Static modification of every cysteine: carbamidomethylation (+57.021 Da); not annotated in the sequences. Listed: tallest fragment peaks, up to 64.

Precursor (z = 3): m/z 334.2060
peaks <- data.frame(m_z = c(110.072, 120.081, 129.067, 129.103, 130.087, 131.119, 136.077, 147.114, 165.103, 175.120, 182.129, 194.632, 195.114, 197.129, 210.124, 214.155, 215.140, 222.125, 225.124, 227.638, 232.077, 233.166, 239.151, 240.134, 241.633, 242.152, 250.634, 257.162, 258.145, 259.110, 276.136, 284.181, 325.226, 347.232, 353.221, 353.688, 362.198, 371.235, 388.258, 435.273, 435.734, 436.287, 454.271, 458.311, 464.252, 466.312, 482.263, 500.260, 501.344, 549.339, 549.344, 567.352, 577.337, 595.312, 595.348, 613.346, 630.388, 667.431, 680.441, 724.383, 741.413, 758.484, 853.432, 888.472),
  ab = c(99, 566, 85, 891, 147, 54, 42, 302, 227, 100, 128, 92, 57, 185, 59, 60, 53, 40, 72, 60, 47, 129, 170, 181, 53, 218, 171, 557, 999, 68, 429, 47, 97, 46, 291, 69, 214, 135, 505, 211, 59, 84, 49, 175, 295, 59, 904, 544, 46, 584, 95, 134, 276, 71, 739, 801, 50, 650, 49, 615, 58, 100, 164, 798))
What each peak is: 129.103 is y1-H2O, 130.087 is y1-NH3, 147.114 is y1, 194.632 is y3++, 215.140 is a2, 225.124 is b2-H2O, 241.633 is b4-H2O++, 257.162 is y2-H2O, 258.145 is y2-NH3, 353.221 is b3-H2O, 371.235 is b3, 388.258 is y3, 436.287 is y7++, 482.263 is b4-H2O, 501.344 is y4, 595.348 is b5-H2O, 630.388 is y5, 758.484 is y6
Sequence: ELKELIQK, medium, 75%; or ELKELLQK, very low, 25%
Mass alone cannot separate the I and L versions.
Neutral mass: 999.596 Da

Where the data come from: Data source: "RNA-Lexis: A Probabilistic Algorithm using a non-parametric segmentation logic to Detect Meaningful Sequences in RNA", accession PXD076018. Sampled organism(s): Homo sapiens. Proteins were subjected to digestion with trypsin. Instrument = Orbitrap Exploris 480. Peaks come from MaxQuant's processed lists, in which most multiply charged fragments are given as 1+.